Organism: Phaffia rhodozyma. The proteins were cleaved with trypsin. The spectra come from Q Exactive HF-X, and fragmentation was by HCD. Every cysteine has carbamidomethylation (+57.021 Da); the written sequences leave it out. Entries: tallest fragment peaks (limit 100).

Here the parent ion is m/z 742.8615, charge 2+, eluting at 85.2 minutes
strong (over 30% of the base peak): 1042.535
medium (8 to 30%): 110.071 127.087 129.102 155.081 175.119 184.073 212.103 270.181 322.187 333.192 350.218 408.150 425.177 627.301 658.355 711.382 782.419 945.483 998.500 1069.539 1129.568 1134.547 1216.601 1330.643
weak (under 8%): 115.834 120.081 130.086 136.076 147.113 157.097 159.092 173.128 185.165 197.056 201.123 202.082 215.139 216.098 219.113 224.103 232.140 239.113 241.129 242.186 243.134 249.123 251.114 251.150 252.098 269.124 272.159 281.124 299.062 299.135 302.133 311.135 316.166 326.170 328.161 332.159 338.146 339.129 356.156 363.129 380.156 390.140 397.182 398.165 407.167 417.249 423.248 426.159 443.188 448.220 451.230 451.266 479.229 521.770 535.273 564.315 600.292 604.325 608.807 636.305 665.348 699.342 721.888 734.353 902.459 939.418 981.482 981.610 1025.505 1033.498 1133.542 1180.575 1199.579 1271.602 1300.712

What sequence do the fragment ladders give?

The uncharged mass of the precursor at m/z 742.8615 (2+) is 1483.708 Da.

Reading from the C-terminal end, the y series starts at water plus a proton (19.018):
y1 175.119: +156.101 = R
y2 322.187: +147.068 = F
y3 451.230: +129.043 = E
y4 564.315: +113.085 = L/I
y5 711.382: +147.067 = F
y6 782.419: +71.037 = A
y7 945.483: +163.064 = Y
y8 1042.535: +97.052 = P
y9 1129.568: +87.033 = S
y10 1216.601: +87.033 = S
y11 1330.643: +114.042 = N
Last y -> MH+ (whole peptide): 154.07 = a gap, perhaps G + P

We read the b series from the N-terminus, starting from a proton (1.007):
b2 155.081: +154.074 = a gap, perhaps G + P
b3 269.124: +114.043 = N
b4 356.156: +87.032 = S
b5 443.188: +87.032 = S

Result: [154.074 Da]NSSPYAFLEFR, incomplete where a mass is shown. L = Leu or Ile.

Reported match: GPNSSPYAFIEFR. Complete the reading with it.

154.074: GP, 154.074 by calculation
Calculated mass 1483.710 Da; observed 1483.708 Da.

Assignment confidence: 0.99
Peaks accounted for: 175.12 y1; 322.19 y2; 451.23 y3; 564.32 y4; 711.38 y5; 782.42 y6; 945.48 y7; 1042.54 y8; 521.77 y8++; 1129.57 y9; 1216.60 y10; 608.81 y10++; 1330.64 y11; 155.08 b2; 269.12 b3; 356.16 b4; 443.19 b5; 1025.51 y8-NH3; 1199.58 y10-NH3; 600.29 y10-NH3++; 251.11 b3-H2O; 252.10 b3-NH3; 338.15 b4-H2O; 339.13 b4-NH3; 425.18 b5-H2O; 426.16 b5-NH3; 127.09 a2; 241.13 a3; 328.16 a4; 734.35 precursor-NH3++; 184.07 internal NS-H2O; 202.08 internal NS; 212.10 internal PN; 215.14 internal IE-CO; 219.11 internal AF; 243.13 internal IE; 281.12 internal PNS-H2O; 299.14 internal PNS; 332.16 internal PYA; 479.23 internal PYAF; 120.08 imm F; 136.08 imm Y